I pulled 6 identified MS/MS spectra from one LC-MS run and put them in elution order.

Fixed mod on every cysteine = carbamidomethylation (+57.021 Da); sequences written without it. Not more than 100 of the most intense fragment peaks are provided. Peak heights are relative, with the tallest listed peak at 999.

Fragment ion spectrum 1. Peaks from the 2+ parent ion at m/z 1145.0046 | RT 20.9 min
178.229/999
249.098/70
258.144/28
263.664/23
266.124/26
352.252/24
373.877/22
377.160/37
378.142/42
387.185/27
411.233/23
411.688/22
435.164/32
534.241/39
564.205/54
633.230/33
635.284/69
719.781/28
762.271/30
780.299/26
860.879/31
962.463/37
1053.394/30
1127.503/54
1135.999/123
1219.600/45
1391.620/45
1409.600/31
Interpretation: QHEGESETGDKEVEVTEEEK
Confidence: fairly confident
Competing matches: none found
Molecular formula: C92H145N25O43 | Theoretical neutral mass: 2287.9928 Da | Error: +0.8 ppm | Share of listed intensity explained: 29% | Cleavages seen: 5 of 19
Marked peaks: 249.10 b2-NH3 | 258.14 y2-H2O | 266.12 b2 | 378.14 b3-NH3 | 387.19 y3-H2O | 435.16 b4-NH3 | 534.24 y4 | 564.21 b5-NH3 | 635.28 y5 | 962.46 y8 | 1136.00 precursor-H2O^2 | 1219.60 y10

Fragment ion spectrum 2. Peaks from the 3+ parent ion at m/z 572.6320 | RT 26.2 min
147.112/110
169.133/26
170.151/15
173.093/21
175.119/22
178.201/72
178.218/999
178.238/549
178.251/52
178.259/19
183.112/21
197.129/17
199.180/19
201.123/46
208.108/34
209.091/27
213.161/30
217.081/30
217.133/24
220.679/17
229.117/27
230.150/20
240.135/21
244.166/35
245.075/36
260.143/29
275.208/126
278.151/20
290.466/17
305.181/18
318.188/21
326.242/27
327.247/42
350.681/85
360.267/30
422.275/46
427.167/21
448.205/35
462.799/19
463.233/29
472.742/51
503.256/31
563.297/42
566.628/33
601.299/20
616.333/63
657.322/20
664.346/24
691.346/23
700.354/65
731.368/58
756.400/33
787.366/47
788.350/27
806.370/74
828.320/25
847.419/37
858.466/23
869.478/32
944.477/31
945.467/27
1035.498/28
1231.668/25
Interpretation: QPMKPVTKDEVNAMK
Confidence: fairly confident
Competing matches: none found
Molecular formula: C73H126N20O23S2 | Theoretical neutral mass: 1714.8746 Da | Error: -0.3 ppm | Share of listed intensity explained: 14% | Cleavages seen: 7 of 14
Marked peaks: 147.11 y1 | 208.11 b2-H2O | 209.09 b2-NH3 | 260.14 y2-H2O | 278.15 y2 | 463.23 y4 | 566.63 precursor-H2O^3 | 616.33 y11^2 | 664.35 b6-NH3 | 691.35 y6 | 788.35 y7-H2O | 806.37 y7 | 1035.50 y9

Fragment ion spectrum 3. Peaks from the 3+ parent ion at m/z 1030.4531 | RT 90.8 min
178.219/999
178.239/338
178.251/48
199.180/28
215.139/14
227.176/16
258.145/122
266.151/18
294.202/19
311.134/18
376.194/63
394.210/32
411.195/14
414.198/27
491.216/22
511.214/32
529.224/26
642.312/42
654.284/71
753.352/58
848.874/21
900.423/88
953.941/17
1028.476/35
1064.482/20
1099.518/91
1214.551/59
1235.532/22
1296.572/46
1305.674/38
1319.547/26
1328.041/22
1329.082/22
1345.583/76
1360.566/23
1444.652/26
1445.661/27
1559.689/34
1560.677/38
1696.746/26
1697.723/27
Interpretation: SGILGENNNM(+15.99)VTM(+15.99)HDVMDAQFVYDNSR
Confidence: confident
Competing matches: none found
Molecular formula: C127H197N37O47S3 | Theoretical neutral mass: 3088.3325 Da | Error: +1.6 ppm | Share of listed intensity explained: 30% | Cleavages seen: 13 of 26
Marked peaks: 258.15 b3 | 376.19 y3 | 414.20 int(LGEN) | 491.22 y4 | 654.28 y5 | 753.35 y6 | 848.87 y14^2 | 900.42 y7 | 1028.48 y8 | 1099.52 y9 | 1214.55 y10 | 1345.58 y11 | 1444.65 y12 | 1445.66 y12+i | 1559.69 y13 | 1696.75 y14

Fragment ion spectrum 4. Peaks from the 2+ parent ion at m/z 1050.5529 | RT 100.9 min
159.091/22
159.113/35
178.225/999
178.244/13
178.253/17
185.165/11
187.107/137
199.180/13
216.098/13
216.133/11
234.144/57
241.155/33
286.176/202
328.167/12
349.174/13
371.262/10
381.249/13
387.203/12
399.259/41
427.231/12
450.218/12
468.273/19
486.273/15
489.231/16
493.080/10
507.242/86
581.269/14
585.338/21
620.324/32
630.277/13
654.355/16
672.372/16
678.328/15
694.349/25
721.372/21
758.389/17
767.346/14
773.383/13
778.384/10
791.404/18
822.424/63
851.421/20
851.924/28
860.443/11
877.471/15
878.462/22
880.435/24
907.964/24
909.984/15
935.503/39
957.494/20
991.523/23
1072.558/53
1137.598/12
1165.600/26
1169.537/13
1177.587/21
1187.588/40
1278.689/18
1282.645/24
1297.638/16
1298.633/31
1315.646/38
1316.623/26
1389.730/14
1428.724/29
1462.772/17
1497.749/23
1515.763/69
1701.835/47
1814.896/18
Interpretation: SVVLWSIQDHITTIGTDSK
Confidence: confident
Competing matches: none found
Molecular formula: C93H150N24O31 | Theoretical neutral mass: 2099.0899 Da | Error: +0.6 ppm | Share of listed intensity explained: 49% | Cleavages seen: 16 of 18 | Protein's organism: Arabidopsis thaliana
Marked peaks: 159.09 Imm-W | 159.11 a2 | 187.11 b2 | 216.13 y2-H2O | 234.14 y2 | 286.18 b3 | 349.17 y3 | 371.26 a4 | 381.25 b4-H2O | 387.20 int(LWS) | 399.26 b4 | 450.22 y4 | 486.27 int(VLWS) | 489.23 y5-H2O | 507.24 y5 | 585.34 b5 | 620.32 y6 | 654.36 b6-H2O | 672.37 b6 | 721.37 y7 | 758.39 y14^2 | 822.42 y8 | 851.42 y15^2 | 851.92 y15^2+i | 907.96 y16^2 | 935.50 y9 | 957.49 y17^2 | 1072.56 y10 | 1137.60 a10 | 1165.60 b10 | 1187.59 y11 | 1278.69 b11 | 1297.64 y12-H2O | 1298.63 y12-NH3 | 1315.65 y12 | 1428.72 y13 | 1462.77 b13-H2O | 1497.75 y14-H2O | 1515.76 y14 | 1701.84 y15

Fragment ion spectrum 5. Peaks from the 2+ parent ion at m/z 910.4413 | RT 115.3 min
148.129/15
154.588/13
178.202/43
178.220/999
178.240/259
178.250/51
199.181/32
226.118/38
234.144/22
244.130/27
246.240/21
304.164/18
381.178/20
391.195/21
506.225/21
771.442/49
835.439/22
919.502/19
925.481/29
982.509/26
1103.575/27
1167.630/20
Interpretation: DKFDFGQFPIMLM(+15.99)SK
Confidence: fairly confident
Competing matches: DKFDFGQFPIM(+15.99)LMSK (doubtful)
Molecular formula: C84H126N18O23S2 | Theoretical neutral mass: 1818.8685 Da | Error: -0.2 ppm | Share of listed intensity explained: 14% | Cleavages seen: 7 of 14
Marked peaks for the leading candidate: 226.12 b2-H2O | 234.14 y2 | 244.13 b2 | 381.18 y3 | 391.20 b3 | 506.23 b4 | 771.44 y7-CH4SO | 835.44 y7 | 982.51 y8

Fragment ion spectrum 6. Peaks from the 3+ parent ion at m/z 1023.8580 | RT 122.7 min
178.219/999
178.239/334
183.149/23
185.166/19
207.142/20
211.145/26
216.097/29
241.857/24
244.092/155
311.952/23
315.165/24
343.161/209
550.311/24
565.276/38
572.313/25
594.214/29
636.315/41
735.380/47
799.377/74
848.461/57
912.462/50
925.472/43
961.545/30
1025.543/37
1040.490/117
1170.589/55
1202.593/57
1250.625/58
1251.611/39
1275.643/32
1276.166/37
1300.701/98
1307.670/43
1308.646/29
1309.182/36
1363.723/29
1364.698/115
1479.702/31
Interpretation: NEVLPLPGVGKEDLEDPQNLLYAGVM(+15.99)SR
Confidence: fairly confident
Competing matches: none found
Molecular formula: C134H217N35O45S | Theoretical neutral mass: 3068.5489 Da | Error: +1.1 ppm | Share of listed intensity explained: 39% | Cleavages seen: 10 of 27
Marked peaks: 216.10 a2 | 244.09 b2 | 315.17 a3 | 343.16 b3 | 565.28 y5 | 572.31 y6-CH4SO | 636.32 y6 | 735.38 y7-CH4SO | 799.38 y7 | 848.46 y8-CH4SO | 912.46 y8 | 961.55 y9-CH4SO | 1025.54 y9 | 1170.59 y22-CH4SO^2 | 1202.59 y22^2 | 1250.63 y11-NH3 | 1300.70 y12-CH4SO | 1307.67 y24^2 | 1364.70 y12

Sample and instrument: Organism(s): Arabidopsis thaliana. Recorded for this sample: strain: Col-0; method: IP-MS, 140 min gradient, Orbitrap. Cleaved with trypsin. Note that fragmentation was by HCD.